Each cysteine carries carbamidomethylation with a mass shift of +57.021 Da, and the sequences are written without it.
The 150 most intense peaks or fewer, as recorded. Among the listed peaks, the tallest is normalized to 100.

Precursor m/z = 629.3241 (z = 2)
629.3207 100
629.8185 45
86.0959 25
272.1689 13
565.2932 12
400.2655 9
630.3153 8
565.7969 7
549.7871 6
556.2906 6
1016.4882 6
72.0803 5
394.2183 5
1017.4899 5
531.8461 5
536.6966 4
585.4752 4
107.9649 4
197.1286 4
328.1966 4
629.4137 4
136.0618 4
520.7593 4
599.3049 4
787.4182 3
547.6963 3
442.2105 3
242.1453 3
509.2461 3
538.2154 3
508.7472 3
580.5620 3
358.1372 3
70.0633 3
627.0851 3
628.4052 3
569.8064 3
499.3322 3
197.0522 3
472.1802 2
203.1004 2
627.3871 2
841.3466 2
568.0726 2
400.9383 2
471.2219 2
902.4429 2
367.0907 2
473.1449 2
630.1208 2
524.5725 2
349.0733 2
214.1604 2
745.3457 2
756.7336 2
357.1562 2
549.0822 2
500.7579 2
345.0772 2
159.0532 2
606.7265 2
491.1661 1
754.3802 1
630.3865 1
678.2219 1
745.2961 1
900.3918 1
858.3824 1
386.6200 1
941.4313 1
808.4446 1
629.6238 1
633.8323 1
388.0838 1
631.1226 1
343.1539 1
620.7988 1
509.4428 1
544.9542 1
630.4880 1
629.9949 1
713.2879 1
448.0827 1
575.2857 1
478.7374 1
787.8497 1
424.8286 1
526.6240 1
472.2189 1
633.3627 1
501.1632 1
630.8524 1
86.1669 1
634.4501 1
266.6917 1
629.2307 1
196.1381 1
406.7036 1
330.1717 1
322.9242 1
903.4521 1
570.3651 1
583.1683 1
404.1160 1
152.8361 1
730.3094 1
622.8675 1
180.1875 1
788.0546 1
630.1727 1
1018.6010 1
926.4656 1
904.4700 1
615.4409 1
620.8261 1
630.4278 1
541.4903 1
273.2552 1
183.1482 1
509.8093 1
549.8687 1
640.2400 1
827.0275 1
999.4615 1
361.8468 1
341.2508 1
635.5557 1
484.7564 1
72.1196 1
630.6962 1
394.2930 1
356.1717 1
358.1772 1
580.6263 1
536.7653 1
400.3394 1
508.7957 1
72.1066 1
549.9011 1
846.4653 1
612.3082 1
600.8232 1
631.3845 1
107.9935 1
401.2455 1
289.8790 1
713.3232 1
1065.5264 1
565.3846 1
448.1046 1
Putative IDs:
  GAINDCGAVKPR - very strong
Mods: only the fixed ones; Molecular formula: C51H88N18O17S; Error: +3.3 ppm; Backbone bonds with an ion: 9 of 11; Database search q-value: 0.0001; Source protein: Small ribosomal subunit protein uS8 (rps8P, I3R7P4); Protein positions: 67-78; Organism: Haloferax mediterranei; Neutral mass: 1256.634 Da; Residues whose order the peaks leave open: G1-A2, P11-R12
Annotated peaks:
| m/z | ion |
|---|---|
| 272.1689 | y(2) +PR |
| 400.2655 | y(3) +K |
| 499.3322 | y(4) +V |
| 570.3651 | y(5) +A |
| 627.3871 | y(6) +G |
| 787.4182 | y(7) +C |
| 394.2183 | y(7)^2 |
| 902.4429 | y(8) +D |
| 1016.4882 | y(9) +N |
| 508.7472 | y(9)^2 |
| 565.2932 | y(10)^2 +I |
| 242.1453 | b(3) +GAI |
| 471.2219 | b(5) +ND |
| 858.3824 | b(9) |
| 999.4615 | y(9)-NH3 |
| 556.2906 | y(10)-H2O^2 |
| 841.3466 | b(9)-NH3 |
| 1065.5264 | b(11)-H2O |
| 620.7988 | precursor-NH3^2 |
| 629.3207 | precursor^2 |
| 70.0633 | immonium P |
| 72.0803 | immonium V |
| 86.0959 | immonium L/I |
| 509.2461 | y(9)^2+i |
| 565.7969 | y(10)^2+i |
| 629.8185 | precursor^2+i |
| 903.4521 | y(8)+i |
| 1017.4899 | y(9)+i |

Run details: Sampled organism(s): Haloferax mediterranei ATCC 33500. Membrane pellet solubilised with Triton X-100, enriched by DEAE-Sepharose then Q-Sepharose; TCA precipitation, reduction, alkylation, trypsin in-solution digestion, C18 desalting; Agilent 1290 LC with AdvanceBio peptide mapping column, 6550 QTOF, positive ESI, Auto MS/MS top 20. The peptides come from proteins digested with trypsin. Ion dissociation was performed by CID.